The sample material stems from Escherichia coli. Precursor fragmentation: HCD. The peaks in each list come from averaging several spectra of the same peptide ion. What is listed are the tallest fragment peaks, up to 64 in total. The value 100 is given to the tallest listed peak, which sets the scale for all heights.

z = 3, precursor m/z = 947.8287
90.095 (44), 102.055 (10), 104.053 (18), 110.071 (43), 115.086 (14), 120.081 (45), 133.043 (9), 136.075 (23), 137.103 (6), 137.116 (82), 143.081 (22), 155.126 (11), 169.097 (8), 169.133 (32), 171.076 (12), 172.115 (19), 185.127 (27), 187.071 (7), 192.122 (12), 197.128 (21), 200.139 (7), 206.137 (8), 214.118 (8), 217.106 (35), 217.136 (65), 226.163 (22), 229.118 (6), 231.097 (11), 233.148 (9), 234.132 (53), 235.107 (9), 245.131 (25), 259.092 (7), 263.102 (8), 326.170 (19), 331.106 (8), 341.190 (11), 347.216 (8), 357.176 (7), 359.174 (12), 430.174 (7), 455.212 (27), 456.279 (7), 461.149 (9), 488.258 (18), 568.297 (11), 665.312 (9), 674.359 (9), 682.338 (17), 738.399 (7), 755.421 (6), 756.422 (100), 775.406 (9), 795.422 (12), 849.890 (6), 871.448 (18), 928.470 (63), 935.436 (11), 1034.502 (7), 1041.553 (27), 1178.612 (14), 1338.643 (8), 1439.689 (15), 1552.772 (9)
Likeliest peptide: MLNK[+8.0142]PVEELNIITC[+58.0055]HLGNGGSVSAIR[+10.0083] (90%)
Modified residues: a heavy SILAC label on K4, carboxymethylation on C14 and a heavy SILAC label on R26 | Intensity explained: 34% | Species: Escherichia coli | Stretches of unproven order: M1-L2, K4-I11, C14-N18, G19-V22, S23-I25
Annotated peaks:
90.095 44 ?
102.055 10 E immonium
104.053 18 M immonium
110.071 43 H immonium
115.086 14 ?
120.081 45 ?
133.043 9 ?
136.075 23 ?
137.103 6 ?
137.116 82 ?
143.081 22 ?
155.126 11 ?
169.097 8 ?
169.133 32 ?
171.076 12 ?
172.115 19 ?
185.127 27 y1
187.071 7 ?
192.122 12 ?
197.128 21 ?
200.139 7 ?
206.137 8 ?
214.118 8 ?
217.106 35 ?
217.136 65 a2
226.163 22 ?
229.118 6 ?
231.097 11 ?
233.148 9 ?
234.132 53 ?
235.107 9 ?
245.131 25 b2
259.092 7 ?
263.102 8 ?
326.170 19 PVE internal
331.106 8 ?
341.190 11 ?
347.216 8 ?
357.176 7 ELN internal
359.174 12 b3
430.174 7 ?
455.212 27 PVEE internal
456.279 7 y4
461.149 9 ?
488.258 18 ?
568.297 11 PVEEL internal
665.312 9 ?
674.359 9 ?
682.338 17 PVEELN internal
738.399 7 ?
755.421 6 ?
756.422 100 y8
775.406 9 ?
795.422 12 ?
849.890 6 ?
871.448 18 ?
928.470 63 ?
935.436 11 ?
1034.502 7 ?
1041.553 27 ?
1178.612 14 ?
1338.643 8 y13
1439.689 15 y14
1552.772 9 y15